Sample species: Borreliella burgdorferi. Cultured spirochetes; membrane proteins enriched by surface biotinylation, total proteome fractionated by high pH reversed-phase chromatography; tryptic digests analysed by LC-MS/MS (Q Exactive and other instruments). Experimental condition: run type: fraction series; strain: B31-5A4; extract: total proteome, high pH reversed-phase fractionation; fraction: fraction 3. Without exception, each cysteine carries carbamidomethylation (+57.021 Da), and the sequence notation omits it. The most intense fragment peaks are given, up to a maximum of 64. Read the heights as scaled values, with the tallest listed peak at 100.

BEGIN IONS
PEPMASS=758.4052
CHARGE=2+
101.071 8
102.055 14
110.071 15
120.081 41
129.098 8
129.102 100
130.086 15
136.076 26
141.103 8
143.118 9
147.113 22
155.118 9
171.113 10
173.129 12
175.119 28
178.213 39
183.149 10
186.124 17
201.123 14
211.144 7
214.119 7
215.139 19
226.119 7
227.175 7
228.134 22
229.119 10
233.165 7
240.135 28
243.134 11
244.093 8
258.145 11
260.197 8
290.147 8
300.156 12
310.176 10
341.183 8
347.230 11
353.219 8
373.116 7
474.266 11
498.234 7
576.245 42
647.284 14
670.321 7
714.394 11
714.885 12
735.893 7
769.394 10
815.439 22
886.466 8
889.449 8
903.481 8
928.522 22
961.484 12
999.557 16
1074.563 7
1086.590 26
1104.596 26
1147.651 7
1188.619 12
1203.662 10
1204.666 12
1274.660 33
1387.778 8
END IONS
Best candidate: none found